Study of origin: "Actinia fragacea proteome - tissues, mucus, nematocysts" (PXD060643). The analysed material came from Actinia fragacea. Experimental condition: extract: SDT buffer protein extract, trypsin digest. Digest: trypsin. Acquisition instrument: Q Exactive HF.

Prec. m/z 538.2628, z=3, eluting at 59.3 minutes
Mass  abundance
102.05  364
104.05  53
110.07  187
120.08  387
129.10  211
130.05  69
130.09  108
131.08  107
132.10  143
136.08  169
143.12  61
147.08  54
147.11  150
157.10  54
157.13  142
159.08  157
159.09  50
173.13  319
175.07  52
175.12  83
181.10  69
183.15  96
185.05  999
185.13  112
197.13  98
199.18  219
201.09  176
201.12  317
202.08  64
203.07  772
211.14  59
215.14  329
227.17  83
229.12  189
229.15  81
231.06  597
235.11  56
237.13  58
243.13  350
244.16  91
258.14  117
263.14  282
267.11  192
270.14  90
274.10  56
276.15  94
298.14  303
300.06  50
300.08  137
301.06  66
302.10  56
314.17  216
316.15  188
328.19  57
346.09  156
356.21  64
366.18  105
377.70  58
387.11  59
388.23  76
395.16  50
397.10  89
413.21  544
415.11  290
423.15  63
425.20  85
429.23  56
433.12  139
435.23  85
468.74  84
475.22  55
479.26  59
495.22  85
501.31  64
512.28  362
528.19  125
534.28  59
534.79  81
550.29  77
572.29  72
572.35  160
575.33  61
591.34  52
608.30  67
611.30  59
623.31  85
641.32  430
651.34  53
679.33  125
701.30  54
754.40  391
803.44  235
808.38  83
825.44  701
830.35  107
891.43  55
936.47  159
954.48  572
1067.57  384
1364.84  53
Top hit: DDDSILEALEVHEK - 0.99
Modifications: none
Chemical formula: C68H109N17O28
Precursor mass error: +2.3 ppm
Explained intensity: 50%
Measured neutral mass: 1611.767 Da
Explained peaks:
ion	m/z
E immonium	102.05
H immonium	110.07
y1-H2O+	129.10
y1-NH3+	130.09
y1+	147.11
a2+	203.07
b2+	231.06
y2-H2O+	258.14
y2+	276.15
internal DSI-H2O	298.14
internal LEA	314.17
internal DSI	316.15
b3+	346.09
internal ILE	356.21
internal EVH	366.18
y6++	377.70
y3+	413.21
b4-H2O+	415.11
internal DSIL	429.23
b4+	433.12
y8-H2O++	468.74
internal LEVH	479.26
internal EVHE	495.22
y4+	512.28
b5-H2O+	528.19
y9++	534.28
y5-H2O+	623.31
y5+	641.32
y6+	754.40
y7+	825.44
y8-H2O+	936.47
y8+	954.48
y9+	1067.57